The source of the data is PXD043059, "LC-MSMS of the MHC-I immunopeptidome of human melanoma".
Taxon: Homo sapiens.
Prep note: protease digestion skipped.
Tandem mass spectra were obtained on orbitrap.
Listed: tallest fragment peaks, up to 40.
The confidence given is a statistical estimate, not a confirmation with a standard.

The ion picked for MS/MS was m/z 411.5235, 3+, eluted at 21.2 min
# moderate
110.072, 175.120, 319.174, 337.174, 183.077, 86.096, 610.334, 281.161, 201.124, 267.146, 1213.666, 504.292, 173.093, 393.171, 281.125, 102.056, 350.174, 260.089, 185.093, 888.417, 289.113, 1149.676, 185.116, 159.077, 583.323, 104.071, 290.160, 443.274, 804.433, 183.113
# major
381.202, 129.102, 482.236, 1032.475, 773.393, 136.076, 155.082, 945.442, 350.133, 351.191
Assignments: 175.120 (y1 +R) | 319.174 (y3 +SG) | 482.236 (y4 +Y) | 610.334 (y5 +K) | 773.393 (y6 +Y) | 888.417 (y7 +D) | 945.442 (y8 +G) | 1032.475 (y9 +S) | 183.077 (b2-H2O) | 102.056 (a1) | 173.093 (a2) | 159.077 (AS internal) | 260.089 (SGD internal) | 136.076 (immonium Y)
Putative peptide: EASGDYKYSGR
ID confidence: 99%
Precursor mass error: +1.4 ppm
Bond coverage: 8 of 10
Protein match: X-ray repair cross-complementing protein 6 (XRCC6, P12956)
Position in protein: 25-35
Protein's organism: Homo sapiens
Observed mass: 1231.549 Da